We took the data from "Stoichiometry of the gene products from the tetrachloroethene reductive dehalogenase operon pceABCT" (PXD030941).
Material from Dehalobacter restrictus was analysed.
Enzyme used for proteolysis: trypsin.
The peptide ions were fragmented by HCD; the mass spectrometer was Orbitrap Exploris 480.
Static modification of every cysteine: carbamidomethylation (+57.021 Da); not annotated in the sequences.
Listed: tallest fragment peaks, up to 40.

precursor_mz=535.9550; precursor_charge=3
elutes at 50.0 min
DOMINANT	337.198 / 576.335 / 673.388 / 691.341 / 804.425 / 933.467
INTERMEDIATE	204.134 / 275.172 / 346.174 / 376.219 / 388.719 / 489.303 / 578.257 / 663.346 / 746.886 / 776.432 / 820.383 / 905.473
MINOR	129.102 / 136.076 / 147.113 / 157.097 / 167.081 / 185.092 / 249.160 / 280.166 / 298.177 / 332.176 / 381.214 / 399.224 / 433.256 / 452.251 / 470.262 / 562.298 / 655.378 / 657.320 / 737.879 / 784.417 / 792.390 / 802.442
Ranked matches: {"IYREEIEPSLTAGK": "secure, 99%"}
Mods: none
Molecular formula: C71H116N18O24
Calculated monoisotopic mass: 1604.8410 Da
Error: +1.4 ppm
Bonds covered: 12 of 13
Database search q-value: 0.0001
From protein: Ketol-acid reductoisomerase (NADP(+)) (ilvC, A0A857DHG1)
Position in protein: 89-102
Measured neutral mass: 1604.843 Da
Annotated peaks: 147.113 = y(1); 204.134 = y(2); 275.172 = y(3); 376.219 = y(4); 489.303 = y(5); 576.335 = y(6); 673.388 = y(7); 337.198 = y(7)++; 746.886 = y(13)++; 433.256 = b(3); 562.298 = b(4); 691.341 = b(5); 346.174 = b(5)++; 804.425 = b(6); 933.467 = b(7); 129.102 = y(1)-H2O; 655.378 = y(7)-H2O; 784.417 = y(8)-H2O; 737.879 = y(13)-H2O++; 249.160 = a(2); 663.346 = a(5); 776.432 = a(6); 905.473 = a(7); 157.097 = internal PS-CO; 167.081 = internal PS-H2O; 185.092 = internal PS; 280.166 = internal PSL-H2O; 298.177 = internal PSL; 399.224 = internal PSLT; 470.262 = internal PSLTA; 578.257 = internal YREE; 136.076 = Imm-Y